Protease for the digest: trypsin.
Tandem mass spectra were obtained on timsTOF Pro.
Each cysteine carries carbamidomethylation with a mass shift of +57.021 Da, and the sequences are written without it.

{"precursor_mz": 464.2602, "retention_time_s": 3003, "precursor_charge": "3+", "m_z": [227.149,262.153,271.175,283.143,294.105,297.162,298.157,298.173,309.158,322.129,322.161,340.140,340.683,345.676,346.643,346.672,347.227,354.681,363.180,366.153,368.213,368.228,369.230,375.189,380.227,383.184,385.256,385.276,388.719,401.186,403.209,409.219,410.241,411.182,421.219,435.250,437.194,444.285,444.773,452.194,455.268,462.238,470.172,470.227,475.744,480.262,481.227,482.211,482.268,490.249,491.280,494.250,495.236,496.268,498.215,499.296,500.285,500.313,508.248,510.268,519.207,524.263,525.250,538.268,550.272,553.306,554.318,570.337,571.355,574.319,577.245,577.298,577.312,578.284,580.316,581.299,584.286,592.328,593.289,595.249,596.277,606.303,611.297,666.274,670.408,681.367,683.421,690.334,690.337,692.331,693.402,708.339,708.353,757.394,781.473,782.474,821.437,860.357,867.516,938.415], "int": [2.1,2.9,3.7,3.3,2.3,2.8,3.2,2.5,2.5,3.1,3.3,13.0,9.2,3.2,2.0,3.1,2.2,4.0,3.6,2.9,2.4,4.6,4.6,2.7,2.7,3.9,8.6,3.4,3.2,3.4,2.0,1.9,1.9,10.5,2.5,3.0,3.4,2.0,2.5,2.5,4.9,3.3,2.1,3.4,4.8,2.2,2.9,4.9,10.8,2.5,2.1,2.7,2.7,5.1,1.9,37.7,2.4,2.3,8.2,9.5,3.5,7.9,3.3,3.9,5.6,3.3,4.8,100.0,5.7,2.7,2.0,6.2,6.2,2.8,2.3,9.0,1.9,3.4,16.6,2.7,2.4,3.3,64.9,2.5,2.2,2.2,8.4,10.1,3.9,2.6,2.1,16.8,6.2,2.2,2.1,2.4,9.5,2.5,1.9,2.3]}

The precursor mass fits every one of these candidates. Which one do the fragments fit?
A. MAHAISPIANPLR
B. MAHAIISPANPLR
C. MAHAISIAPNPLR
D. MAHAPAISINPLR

A
The counts of b and y ions that match are 12 for A, 8 for B, 7 for C and 4 for D.

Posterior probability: 0.99
Peaks accounted for: 385.26 [y3]; 499.30 [y4]; 570.34 [y5]; 683.42 [y6]; 867.52 [y8]; 340.14 [b3]; 411.18 [b4]; 524.26 [b5]; 611.30 [b6]; 708.35 [b7]; 354.68 [b7^2]; 821.44 [b8]; 271.18 [y2-NH3]; 368.23 [y3-NH3]; 482.27 [y4-NH3]; 553.31 [y5-NH3]; 322.13 [b3-H2O]; 593.29 [b6-H2O]; 690.34 [b7-H2O]; 345.68 [b7-H2O^2]; 383.18 [a4]; 496.27 [a5]; 283.14 [int(ANP)]; 409.22 [int(HAIS)]